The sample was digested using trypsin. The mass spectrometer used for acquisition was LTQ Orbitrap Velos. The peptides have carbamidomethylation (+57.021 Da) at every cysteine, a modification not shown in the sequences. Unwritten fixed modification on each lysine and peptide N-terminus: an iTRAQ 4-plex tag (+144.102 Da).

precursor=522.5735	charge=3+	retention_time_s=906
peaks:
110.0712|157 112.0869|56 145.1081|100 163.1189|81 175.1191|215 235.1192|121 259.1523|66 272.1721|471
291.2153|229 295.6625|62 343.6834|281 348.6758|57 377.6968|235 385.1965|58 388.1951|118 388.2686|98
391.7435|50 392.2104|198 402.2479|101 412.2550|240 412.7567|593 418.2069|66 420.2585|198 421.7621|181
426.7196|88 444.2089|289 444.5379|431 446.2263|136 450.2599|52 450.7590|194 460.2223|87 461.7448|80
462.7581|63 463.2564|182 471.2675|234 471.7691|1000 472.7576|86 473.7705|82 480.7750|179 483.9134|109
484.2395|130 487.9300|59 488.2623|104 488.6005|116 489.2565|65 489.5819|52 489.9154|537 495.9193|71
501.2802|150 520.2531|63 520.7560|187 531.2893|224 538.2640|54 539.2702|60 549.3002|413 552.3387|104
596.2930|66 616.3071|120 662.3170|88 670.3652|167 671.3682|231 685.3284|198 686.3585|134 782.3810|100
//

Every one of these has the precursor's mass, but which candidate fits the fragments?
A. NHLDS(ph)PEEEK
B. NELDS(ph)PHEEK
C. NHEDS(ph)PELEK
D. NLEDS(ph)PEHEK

B - NELDS(ph)PHEEK. The matched b and y ions number 5 for A, 10 for B, 3 for C and 8 for D.

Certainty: 99%
Peak assignments:
489.9154 precursor-H3PO4+++
549.3002 y3
343.6834 y4++
291.2153 y1
531.2893 y3-H2O
420.2585 y2
685.3284 b5-H3PO4
392.2104 y5++
110.0712 Imm-H
501.2802 b3
686.3585 y4
616.3071 b4
388.1951 b2
402.2479 y2-H2O
782.3810 b6-H3PO4
145.1081 tag ion
426.7196 y6-H3PO4++
460.2223 b7-H3PO4++
259.1523 b1